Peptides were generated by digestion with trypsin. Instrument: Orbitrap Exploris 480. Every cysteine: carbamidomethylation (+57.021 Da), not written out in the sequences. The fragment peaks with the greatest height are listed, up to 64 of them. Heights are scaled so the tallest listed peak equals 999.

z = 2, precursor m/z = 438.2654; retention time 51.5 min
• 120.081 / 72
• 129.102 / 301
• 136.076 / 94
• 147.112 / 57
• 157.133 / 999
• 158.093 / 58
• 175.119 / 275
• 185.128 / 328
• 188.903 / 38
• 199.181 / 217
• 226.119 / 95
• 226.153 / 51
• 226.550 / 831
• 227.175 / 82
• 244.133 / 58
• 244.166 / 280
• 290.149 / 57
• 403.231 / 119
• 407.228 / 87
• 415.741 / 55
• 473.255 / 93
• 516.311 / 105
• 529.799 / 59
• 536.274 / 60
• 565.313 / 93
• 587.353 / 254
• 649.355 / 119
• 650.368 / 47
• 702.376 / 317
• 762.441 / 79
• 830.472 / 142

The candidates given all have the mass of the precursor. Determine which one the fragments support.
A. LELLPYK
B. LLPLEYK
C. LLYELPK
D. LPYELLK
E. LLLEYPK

Which one? E, LLLEYPK. Matches (b and y ions) = 3 for A, 4 for B, 5 for C, 2 for D and 7 for E.

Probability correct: 99%
Annotated peaks:
* 129.102 = y1-H2O
* 136.076 = immonium Y
* 147.112 = y1
* 199.181 = a2
* 226.153 = y2-H2O
* 227.175 = b2
* 244.166 = y2
* 407.228 = y3
* 536.274 = y4
* 649.355 = y5
* 762.441 = y6
Likely interfering peptide: ALAIDKDALLDR (3+), giving y1 175.119, b2 185.128, y3 403.231, y4 516.311, y5 587.353, y6 702.376, y7 830.472